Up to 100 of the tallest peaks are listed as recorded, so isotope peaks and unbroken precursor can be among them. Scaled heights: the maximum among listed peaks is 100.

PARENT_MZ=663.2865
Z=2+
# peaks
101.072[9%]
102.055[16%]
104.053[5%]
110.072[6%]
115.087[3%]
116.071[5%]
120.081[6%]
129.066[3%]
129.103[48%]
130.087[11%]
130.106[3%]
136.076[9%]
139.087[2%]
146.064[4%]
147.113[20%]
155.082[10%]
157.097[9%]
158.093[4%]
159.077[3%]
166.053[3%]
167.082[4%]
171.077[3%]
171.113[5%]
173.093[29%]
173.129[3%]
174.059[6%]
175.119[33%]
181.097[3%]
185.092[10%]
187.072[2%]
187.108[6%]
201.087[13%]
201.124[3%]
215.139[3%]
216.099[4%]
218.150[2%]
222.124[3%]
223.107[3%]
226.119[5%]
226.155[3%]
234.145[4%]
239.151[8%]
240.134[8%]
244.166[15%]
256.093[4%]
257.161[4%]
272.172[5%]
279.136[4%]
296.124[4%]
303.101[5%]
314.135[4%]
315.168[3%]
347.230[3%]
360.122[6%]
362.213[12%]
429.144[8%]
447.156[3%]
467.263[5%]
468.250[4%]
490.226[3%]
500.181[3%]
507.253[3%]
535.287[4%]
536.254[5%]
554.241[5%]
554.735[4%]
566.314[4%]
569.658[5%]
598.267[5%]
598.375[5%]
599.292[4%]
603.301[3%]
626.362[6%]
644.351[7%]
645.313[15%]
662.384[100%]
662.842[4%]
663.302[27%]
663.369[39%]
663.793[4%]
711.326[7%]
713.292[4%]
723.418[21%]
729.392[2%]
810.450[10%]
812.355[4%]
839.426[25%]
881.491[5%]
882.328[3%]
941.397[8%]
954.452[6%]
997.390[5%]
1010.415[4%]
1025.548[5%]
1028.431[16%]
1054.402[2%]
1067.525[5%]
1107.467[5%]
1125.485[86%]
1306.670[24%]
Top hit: AEPSEVDMNSPK with a sodium ion in place of a proton (+21.982 Da) (unlocalised) (90%)
Source protein: Nucleolar RNA helicase 2 (DDX21, Q9NR30)
Taxon: Homo sapiens
Fragment annotation:
mz,ion
147.113,y1 +K
244.166,y2 +P
713.292,y6
812.355,y7 +V
941.397,y8 +E
1028.431,y9 +S
1125.485,y10 +P
201.087,b2 +AE
129.103,y1-H2O
130.087,y1-NH3
226.155,y2-H2O
1010.415,y9-H2O
1107.467,y10-H2O
554.241,y10-H2O++
554.735,y10-NH3++
173.093,a2
296.124,internal EPS-H2O
314.135,internal EPS
102.055,imm(E)
104.053,imm(M)
130.106,y1-H2O M+1

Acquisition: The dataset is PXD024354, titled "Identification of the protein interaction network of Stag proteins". Species of origin: Homo sapiens. Sample conditions: strain: HCT116 RAD21-mAID-mClover OsTIR1; material: chromatin-bound protein immunoprecipitate. enzyme=trypsin. What were the spectra measured on? Q Exactive. Charge deconvolution was applied to those fragments whose charge was readable.